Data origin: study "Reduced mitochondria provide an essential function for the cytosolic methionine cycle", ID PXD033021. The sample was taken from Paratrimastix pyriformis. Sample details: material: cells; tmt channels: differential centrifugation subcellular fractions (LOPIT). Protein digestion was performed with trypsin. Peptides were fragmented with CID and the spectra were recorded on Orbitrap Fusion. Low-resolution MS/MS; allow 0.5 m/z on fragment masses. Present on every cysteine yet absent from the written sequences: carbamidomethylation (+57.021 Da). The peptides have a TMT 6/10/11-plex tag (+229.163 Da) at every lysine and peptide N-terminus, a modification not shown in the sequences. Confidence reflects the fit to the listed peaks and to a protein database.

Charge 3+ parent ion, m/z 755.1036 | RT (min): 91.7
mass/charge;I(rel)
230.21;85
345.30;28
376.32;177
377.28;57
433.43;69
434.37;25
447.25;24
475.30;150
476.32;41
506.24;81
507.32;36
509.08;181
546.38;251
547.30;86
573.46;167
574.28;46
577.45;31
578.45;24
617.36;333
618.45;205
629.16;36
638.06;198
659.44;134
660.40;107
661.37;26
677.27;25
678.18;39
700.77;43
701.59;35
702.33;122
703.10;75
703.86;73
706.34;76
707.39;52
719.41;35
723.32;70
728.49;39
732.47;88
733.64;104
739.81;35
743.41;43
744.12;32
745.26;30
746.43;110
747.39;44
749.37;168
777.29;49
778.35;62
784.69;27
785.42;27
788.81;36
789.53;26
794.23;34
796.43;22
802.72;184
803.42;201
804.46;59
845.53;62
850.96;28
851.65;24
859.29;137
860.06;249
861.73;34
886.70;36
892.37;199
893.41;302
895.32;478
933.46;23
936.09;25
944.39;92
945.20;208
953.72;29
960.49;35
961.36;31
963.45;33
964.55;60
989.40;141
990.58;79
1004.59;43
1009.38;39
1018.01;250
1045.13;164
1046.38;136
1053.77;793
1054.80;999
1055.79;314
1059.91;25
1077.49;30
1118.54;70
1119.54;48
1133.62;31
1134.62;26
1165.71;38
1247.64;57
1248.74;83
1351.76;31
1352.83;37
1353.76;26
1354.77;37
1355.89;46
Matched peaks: 376.32: y1 +K | 659.44: y4 +LAV | 509.08: y5(2+) +K | 638.06: y7(2+) +EE | 702.33: y8(2+) +E | 802.72: y10(2+) +SI | 960.49: y13(2+) +MAN | 1118.54: b9 | 1247.64: b10 +E | 803.42: b11(2+) +K | 944.39: b14(2+) +LAV | 447.25: a3 | 475.30: y2 or b3 | 546.38: y3 or b4 | 573.46: y6(2+) or y11(3+) | 859.29: b12(2+) or y11(2+) | 895.32: y12(2+) or b13(2+) | 989.40: b8 or y14(2+) | 749.37: p-H2O(3+) | 377.28: y1 M+1 | 1119.54: b9 M+1
Best match: GGMANSIEEEKLAVK
Chance of being right: 99%
PTMs: only the fixed ones | Chemical formula: C90[13C]12H174N21[15N]3O30S | Theoretical neutral mass: 2262.2862 Da | Error: +1.2 ppm | Share of listed intensity explained: 30% | Bonds covered: 8 of 14 | Observed mass: 2262.289 Da | Order not fixed by the main ion series: G1-G2, M3-N5, S6-I7, L12-V14